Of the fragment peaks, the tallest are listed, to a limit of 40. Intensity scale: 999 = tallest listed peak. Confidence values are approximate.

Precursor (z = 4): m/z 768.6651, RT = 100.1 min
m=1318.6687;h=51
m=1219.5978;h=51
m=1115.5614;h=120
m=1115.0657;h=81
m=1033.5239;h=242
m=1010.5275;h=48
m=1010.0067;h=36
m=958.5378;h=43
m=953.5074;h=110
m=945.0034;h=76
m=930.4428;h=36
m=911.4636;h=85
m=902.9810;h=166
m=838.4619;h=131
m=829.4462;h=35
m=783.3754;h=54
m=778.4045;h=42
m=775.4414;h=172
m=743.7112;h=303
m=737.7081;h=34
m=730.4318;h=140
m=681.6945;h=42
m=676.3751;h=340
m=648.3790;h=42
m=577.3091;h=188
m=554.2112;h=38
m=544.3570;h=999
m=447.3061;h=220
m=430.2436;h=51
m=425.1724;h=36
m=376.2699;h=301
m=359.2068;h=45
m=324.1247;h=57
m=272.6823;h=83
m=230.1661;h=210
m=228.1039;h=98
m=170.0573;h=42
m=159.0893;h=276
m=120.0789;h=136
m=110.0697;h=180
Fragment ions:
mz,ion
376.2699,y1
447.3061,y2
544.3570,y3
272.6823,y3^2
730.4318,y4
958.5378,y6
359.2068,b1
430.2436,b2
577.3091,b3
676.3751,b4
775.4414,b5
1033.5239,b7
1219.5978,b8
1318.6687,b9
838.4619,b10^2
902.9810,b11^2
953.5074,b12^2
681.6945,b13^3
1115.0657,b15^2
743.7112,b15^3
648.3790,a4
324.1247,internal HAD
425.1724,internal THAD
110.0697,Imm-H
120.0789,Imm-F
159.0893,Imm-W
230.1661,cleaved tag
1115.5614,b15^2 iso1
Shortlist:
  [TMT6plex]-EAFVVEEWVK[TMT6plex]ETHADLWPAK[TMT6plex]	very strong
Elemental formula: C136[13C]12H222N29[15N]3O38
Error: -13.8 ppm
Order not shown by the fragments: none

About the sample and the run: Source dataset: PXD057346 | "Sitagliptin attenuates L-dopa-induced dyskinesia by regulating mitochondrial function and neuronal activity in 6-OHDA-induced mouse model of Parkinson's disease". The sample material stems from Mus musculus. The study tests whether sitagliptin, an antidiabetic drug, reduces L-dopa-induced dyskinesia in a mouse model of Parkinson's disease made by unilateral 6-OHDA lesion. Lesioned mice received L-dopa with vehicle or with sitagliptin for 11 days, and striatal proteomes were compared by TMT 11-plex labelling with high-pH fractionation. Recorded for this sample: run type: fraction series; material: striatum; mixed conditions: vehicle + L-dopa and sitagliptin + L-dopa; fraction: fraction 05. Peptides were generated by digestion with trypsin. Spectra were recorded on Orbitrap Exploris 240 using HCD fragmentation.